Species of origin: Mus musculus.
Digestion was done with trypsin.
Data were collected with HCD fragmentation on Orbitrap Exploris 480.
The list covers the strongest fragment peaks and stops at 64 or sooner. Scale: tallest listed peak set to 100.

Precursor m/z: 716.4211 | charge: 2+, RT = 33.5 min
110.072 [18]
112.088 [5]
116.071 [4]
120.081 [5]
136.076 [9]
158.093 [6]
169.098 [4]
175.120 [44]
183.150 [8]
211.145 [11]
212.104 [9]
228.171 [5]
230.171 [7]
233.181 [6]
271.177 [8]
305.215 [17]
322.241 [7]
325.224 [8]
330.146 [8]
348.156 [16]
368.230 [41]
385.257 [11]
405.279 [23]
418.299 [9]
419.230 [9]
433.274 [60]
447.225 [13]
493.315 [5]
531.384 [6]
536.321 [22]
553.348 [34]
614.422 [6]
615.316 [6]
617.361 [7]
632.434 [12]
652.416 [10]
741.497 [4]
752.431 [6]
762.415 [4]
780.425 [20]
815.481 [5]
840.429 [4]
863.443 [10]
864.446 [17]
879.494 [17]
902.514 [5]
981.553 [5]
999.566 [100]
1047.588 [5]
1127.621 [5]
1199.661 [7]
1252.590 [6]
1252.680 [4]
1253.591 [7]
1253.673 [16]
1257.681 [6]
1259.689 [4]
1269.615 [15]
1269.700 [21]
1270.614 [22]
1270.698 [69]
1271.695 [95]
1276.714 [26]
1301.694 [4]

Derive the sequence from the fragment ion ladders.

Precursor at m/z 716.4211 and 2+, hence neutral mass 1430.828 Da.

The y ladder begins at 19.018 (water plus a proton) and is read from the C-terminus:
y1 175.120: +156.102 = R
y3 385.257: +210.137 = a gap that may be L/I + P (this step gives no order)
y5 553.348: +168.091 = a gap that may be A + P (this step gives no order)
y6 652.416: +99.068 = V
y7 815.481: +163.065 = Y
y8 902.514: +87.033 = S
y9 999.566: +97.052 = P
Last y ion to whole peptide (MH+): 432.27 = Q with the terminal +304.21

b series, reading in from the N-terminus, initial value a proton (1.007):
b1 433.274: +432.267 = Q with the terminal +304.21
b3 617.361: +184.087 = a gap that may be P + S (this step gives no order)
b4 780.425: +163.064 = Y
b5 879.494: +99.069 = V
b7 1047.588: +168.094 = a gap that may be A + P (this step gives no order)
MH+ minus water minus the last b ion: 366.24 = a gap, left open

Result: [+304.2071]-QPSYV[168.094][210.137]R, incomplete where a mass is shown.

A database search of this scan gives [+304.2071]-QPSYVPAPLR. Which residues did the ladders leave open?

The gap of 168.094 is PA, calculated 168.090.
The gap of 210.137 is PL, calculated 210.137.
The peptide's calculated mass is 1430.821 Da.

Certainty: 0.99
Peak identities: 112.088 = immonium R-NH3, 136.076 = immonium Y, 158.093 = y1-NH3, 169.098 = internal-PA, 175.120 = y1, 183.150 = internal-PL-CO, 211.145 = internal-PL, 271.177 = y2-NH3, 305.215 = tag ion, 330.146 = internal-PSY-H2O, 348.156 = internal-PSY, 368.230 = y3-NH3, 385.257 = y3, 405.279 = a1, 433.274 = b1, 447.225 = internal-PSYV, 536.321 = y5-NH3, 553.348 = y5, 615.316 = internal-PSYVPA, 617.361 = b3, 652.416 = y6, 752.431 = a4, 762.415 = b4-H2O, 780.425 = b4, 815.481 = y7, 879.494 = b5, 902.514 = y8, 981.553 = y9-H2O, 999.566 = y9, 1047.588 = b7